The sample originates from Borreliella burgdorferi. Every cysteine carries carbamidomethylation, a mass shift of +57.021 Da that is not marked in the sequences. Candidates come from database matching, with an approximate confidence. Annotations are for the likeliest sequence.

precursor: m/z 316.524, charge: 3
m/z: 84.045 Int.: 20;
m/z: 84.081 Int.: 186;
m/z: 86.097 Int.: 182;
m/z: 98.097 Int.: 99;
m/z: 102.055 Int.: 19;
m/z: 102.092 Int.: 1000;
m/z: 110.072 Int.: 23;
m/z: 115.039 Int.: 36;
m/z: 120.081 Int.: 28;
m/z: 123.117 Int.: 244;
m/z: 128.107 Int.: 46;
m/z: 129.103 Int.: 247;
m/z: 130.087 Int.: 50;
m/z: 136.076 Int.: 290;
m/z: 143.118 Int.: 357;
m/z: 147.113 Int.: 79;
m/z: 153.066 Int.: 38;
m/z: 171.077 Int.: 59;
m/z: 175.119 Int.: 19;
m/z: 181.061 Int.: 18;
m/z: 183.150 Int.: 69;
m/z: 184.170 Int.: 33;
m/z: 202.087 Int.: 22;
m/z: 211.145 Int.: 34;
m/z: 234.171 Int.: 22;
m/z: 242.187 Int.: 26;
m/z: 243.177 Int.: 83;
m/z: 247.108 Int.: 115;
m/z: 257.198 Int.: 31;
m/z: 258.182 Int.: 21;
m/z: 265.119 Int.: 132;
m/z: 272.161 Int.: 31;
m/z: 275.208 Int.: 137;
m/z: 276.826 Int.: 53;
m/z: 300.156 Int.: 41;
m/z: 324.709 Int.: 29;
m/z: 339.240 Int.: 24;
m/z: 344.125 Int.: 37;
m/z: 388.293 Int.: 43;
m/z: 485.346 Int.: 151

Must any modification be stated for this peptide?
Yes. On the peptide: acetylation on the N-terminus.

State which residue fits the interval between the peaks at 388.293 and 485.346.
Observed difference: 97.053. Matching residue: proline (P). Residue mass: 97.053.

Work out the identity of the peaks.
y1 = 147.113; y2 = 275.208; y3 = 388.293; y4 = 485.346; y4(2+) = 243.177; y5(2+) = 324.709; b3 = 300.156; y1-18 = 129.103; y1-17 = 130.087; y2-18 = 257.198; y2-17 = 258.182; a1 = 128.107; a3 = 272.161; internal PLK = 339.240; imm. K-17 = 84.081; imm. L/I = 86.097; imm. Y = 136.076

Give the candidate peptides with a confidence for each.
(ac)-IGSYPLKK
Confidence: 99%

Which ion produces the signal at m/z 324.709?
m/z 324.709 is labelled y5(2+), which refers to the last 5 residues (YPLKK), charge 2+.